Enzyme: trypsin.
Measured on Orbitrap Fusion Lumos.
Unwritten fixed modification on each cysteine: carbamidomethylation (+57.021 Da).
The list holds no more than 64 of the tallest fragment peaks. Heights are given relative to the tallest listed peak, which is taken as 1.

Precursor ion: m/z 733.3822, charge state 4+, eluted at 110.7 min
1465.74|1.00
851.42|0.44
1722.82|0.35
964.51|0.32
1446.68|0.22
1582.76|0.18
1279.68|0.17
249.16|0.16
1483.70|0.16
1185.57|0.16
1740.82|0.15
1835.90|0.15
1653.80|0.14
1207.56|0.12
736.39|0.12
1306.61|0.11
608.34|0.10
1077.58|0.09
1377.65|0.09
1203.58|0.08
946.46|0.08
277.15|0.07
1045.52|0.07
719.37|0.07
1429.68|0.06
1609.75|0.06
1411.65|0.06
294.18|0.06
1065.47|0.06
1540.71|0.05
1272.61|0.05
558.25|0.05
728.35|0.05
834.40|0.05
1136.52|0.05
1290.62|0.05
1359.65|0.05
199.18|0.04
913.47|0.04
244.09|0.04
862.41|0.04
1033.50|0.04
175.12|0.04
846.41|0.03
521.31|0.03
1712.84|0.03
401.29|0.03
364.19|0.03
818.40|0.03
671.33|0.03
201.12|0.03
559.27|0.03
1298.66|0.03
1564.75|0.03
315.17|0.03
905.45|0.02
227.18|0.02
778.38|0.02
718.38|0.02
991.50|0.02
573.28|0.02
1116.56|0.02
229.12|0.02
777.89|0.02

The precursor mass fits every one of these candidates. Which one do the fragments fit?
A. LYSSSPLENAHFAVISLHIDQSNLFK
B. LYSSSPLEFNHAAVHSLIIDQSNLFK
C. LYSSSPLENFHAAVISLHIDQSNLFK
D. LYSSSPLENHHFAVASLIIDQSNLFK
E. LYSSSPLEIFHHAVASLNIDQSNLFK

(D)
Matching b and y ions: 8 for A, 11 for B, 8 for C, 13 for D and 8 for E.

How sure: 0.99
Peak labels:
199.18,int. LI-CO
201.12,int. SL
227.18,int. LI
229.12,int. ID
244.09,int. EN
249.16,a2
277.15,b2
294.18,y2
315.17,int. SNL
364.19,b3
521.31,y4
608.34,y5
718.38,y6-H2O
719.37,y6-NH3
728.35,int. PLENHH
736.39,y6
818.40,b15-H2O++
834.40,y7-NH3
851.42,y7
862.41,b16-NH3++
964.51,y8
1077.58,y9
1483.70,b13
1564.75,b14-H2O
1582.76,b14
1653.80,b15
1712.84,a16
1722.82,b16-H2O
1740.82,b16
1835.90,b17-H2O